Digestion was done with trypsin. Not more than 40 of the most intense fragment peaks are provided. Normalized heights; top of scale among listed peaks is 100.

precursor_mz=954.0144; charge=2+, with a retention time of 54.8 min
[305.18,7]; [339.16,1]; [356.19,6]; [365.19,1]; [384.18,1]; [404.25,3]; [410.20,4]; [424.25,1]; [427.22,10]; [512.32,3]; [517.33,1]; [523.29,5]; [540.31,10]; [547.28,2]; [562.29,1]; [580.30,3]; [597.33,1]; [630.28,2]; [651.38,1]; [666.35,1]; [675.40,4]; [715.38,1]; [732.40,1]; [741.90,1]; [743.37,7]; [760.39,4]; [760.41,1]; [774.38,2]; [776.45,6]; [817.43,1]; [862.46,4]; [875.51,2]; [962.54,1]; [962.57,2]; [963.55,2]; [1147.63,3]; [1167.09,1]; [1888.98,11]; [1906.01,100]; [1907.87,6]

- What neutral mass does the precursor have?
  1906.014 Da, the result of (m/z minus 1.00728) times 2.

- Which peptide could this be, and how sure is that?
  AIGNALGYGQSVTTGIVSAK
Probability: 99%

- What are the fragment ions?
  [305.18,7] y3; [339.16,1] b4-NH3; [356.19,6] b4; [365.19,1] unassigned; [384.18,1] unassigned; [404.25,3] y4; [410.20,4] b5-NH3; [424.25,1] unassigned; [427.22,10] b5; [512.32,3] unassigned; [517.33,1] y5; [523.29,5] b6-NH3; [540.31,10] b6; [547.28,2] unassigned; [562.29,1] unassigned; [580.30,3] b7-NH3; [597.33,1] b7; [630.28,2] unassigned; [651.38,1] unassigned; [666.35,1] unassigned; [675.40,4] y7; [715.38,1] unassigned; [732.40,1] y15-NH3²⁺; [741.90,1] unassigned; [743.37,7] b8-NH3; [760.39,4] b8; [760.41,1] unassigned; [774.38,2] unassigned; [776.45,6] y8; [817.43,1] b9; [862.46,4] unassigned; [875.51,2] y9; [962.54,1] y10; [962.57,2] unassigned; [963.55,2] y10 13C; [1147.63,3] y12; [1167.09,1] unassigned; [1888.98,11] unassigned; [1906.01,100] unassigned; [1907.87,6] unassigned